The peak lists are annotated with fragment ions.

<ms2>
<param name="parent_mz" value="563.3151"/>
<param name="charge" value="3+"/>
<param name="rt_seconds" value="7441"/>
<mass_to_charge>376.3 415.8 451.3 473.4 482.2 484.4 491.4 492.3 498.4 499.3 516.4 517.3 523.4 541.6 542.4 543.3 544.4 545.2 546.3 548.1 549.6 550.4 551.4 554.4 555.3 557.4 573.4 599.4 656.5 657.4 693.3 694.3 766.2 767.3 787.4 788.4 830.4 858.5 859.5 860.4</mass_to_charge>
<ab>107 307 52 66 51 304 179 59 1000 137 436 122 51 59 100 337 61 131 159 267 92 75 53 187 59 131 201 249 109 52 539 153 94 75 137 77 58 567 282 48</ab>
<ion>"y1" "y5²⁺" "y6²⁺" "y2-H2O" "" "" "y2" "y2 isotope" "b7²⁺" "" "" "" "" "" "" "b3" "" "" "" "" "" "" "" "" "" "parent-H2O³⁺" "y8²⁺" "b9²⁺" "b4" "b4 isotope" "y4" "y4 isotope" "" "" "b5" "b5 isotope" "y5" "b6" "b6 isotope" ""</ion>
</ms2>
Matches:
  [TMT6plex]-VVDLMAHMAS[Formyl]K[TMT6plex] | very likely
Elemental formula: C68[13C]8H128N16[15N]2O20S2
Calculated mass: 1686.9203 Da
Precursor mass error: +1.9 ppm
Bond coverage: 7 of 10
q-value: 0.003
Protein: Glyceraldehyde-3-phosphate dehydrogenase (GAPDH, P04406)
Organism: Homo sapiens
Observed mass: 1686.923 Da
Order taken from the database: V1-D3, M8-A9

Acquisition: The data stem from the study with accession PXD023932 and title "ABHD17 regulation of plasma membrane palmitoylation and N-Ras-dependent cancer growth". Sampled organism(s): Homo sapiens. Experimental condition: strain: OCI-AML3; material: cells. The digestion used trypsin. MS2 fragmentation method: CID. Fragment masses are of low resolution, good to about 0.5 m/z.